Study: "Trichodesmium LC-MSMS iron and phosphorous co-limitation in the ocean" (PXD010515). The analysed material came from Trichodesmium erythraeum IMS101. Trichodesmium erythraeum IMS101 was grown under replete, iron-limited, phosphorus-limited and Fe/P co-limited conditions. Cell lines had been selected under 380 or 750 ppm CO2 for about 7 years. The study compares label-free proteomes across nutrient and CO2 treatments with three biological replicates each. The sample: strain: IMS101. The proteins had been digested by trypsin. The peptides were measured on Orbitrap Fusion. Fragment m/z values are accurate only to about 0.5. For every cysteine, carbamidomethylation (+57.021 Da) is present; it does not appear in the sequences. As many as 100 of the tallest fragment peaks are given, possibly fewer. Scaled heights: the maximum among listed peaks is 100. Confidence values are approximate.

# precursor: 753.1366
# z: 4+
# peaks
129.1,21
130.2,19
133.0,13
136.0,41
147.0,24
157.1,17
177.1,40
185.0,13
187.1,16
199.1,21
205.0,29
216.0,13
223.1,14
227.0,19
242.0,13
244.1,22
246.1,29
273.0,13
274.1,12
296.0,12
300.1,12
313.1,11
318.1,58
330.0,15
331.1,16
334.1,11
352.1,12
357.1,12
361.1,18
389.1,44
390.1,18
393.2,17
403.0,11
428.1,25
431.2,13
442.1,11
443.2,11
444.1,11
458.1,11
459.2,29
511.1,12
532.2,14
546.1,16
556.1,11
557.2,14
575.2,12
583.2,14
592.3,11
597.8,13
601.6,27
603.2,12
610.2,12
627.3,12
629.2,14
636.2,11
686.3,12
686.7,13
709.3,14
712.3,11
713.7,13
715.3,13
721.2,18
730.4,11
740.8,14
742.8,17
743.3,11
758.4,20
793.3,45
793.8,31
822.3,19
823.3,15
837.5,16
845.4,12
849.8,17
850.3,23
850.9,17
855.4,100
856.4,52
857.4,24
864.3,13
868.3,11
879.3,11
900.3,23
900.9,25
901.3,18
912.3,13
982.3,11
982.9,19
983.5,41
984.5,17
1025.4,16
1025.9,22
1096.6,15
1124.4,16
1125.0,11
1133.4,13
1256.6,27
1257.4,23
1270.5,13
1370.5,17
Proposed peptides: {"GFIAIDQSQSYTLTDLCLKPTTYFVK": "99%"}
Modifications: only the fixed ones | Monoisotopic mass: 3008.5205 Da | Error: -1.1 ppm | Matched intensity: 39% | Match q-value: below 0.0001 | Species: Trichodesmium erythraeum | Precursor neutral mass: 3008.517 Da | Stretches of unproven order: G1-F2, I5-Q9, S10-Y11, T14-L16
Marked peaks: y1 at 147.0, y2 at 246.1, y3 at 393.2, y4 at 556.1, y6 at 758.4, y7 at 855.4, y8 at 983.5, y9 at 1096.6, y10 at 1256.6, y13++ at 793.3, y14++ at 850.3, y15++ at 900.9, y17++ at 1025.4, b2 at 205.0, b3 at 318.1, b4 at 389.1, y1-H2O at 129.1, b3-H2O at 300.1, a2 at 177.1, Imm-Y at 136.0, y7 13C at 856.4, y8 13C at 984.5, y10 13C at 1257.4